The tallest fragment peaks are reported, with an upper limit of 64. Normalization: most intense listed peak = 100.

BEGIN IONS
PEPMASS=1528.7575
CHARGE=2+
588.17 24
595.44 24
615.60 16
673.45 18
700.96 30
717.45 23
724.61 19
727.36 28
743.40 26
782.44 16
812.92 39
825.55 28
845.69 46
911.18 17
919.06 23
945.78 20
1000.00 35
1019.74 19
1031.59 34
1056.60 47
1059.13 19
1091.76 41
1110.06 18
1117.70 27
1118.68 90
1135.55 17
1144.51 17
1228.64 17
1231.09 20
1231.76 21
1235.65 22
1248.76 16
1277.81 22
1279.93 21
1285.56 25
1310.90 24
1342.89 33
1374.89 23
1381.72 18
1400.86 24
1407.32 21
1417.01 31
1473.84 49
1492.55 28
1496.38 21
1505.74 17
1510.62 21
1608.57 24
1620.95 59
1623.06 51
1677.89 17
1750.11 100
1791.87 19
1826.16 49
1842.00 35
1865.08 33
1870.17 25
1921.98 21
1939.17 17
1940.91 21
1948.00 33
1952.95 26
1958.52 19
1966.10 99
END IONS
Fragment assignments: 845.69 -> y9; 1031.59 -> y10; 1091.76 -> b10; 1118.68 -> y11; 1231.76 -> y12; 1279.93 -> a12; 1417.01 -> y14; 1473.84 -> y15; 1620.95 -> y16; 1750.11 -> y17; 1826.16 -> b17; 1865.08 -> y18; 1921.98 -> b18-NH3; 1939.17 -> b18; 1966.10 -> y19
Peptide: STFNNTIVTITDEFGNALSWSSAGALGFK[Label:13C(6)15N(2)]
Est. probability: 0.90
Chemical formula: C131[13C]6H206N32[15N]2O45 | Error: -0.5 ppm | Bonds covered: 10 of 28 | Species: Staphylococcus aureus | Measured neutral mass: 3055.500 Da | Order not shown by the fragments: S1-I10, N16-A17, S21-K29

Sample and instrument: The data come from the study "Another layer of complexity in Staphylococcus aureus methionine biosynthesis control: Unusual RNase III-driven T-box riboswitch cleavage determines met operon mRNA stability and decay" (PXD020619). Organism: Staphylococcus aureus subsp. aureus str. Newman. Recorded for this sample: strain: Newman; material: cells; medium: chemically defined medium without methionine; treatment: methionine addition after methionine deprivation; dose: 10 mM methionine. Digest: trypsin. Expect fragment mass errors of up to 0.5 m/z.